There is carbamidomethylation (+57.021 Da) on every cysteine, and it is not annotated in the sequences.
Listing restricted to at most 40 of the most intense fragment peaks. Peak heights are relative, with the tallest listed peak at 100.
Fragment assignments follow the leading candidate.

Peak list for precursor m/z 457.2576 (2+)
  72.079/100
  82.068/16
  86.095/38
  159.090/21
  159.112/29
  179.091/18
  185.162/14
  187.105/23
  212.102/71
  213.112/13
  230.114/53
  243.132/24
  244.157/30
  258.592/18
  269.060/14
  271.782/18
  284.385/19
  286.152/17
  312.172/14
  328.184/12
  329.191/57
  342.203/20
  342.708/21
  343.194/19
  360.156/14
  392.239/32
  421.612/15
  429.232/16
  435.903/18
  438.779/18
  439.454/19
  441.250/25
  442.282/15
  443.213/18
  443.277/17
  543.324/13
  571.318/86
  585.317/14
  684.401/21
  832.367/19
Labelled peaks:
  72.079 immonium V
  86.095 immonium L/I
  212.102 b2-H2O
  230.114 b2
  243.132 internal-LE
  312.172 y3-NH3
  329.191 y3
  342.203 internal-VLE
  342.708 y6++
  343.194 b3
  392.239 y7++
  442.282 y4
  571.318 y5
  585.317 b5
  684.401 y6
Sequence: (+43.01)-SVLELPGR [high, 90%]
Mods: carbamylation on the N-terminus | Calculated mass: 912.5029 Da | Precursor error: -2.4 ppm | Matched intensity: 56% | Bond coverage: 5 of 7 | Source protein: Uncharacterized protein (C439_06385, M0IZP8) | Protein's organism: Haloferax mediterranei | Observed mass: 912.501 Da

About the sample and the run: The sample derives from Haloferax mediterranei ATCC 33500. Membrane pellet solubilised with Triton X-100, enriched by DEAE-Sepharose then Q-Sepharose; TCA precipitation, reduction, alkylation, trypsin in-solution digestion, C18 desalting; Agilent 1290 LC with AdvanceBio peptide mapping column, 6550 QTOF, positive ESI, Auto MS/MS top 20. Cleaved with trypsin. For these spectra the fragmentation method was CID.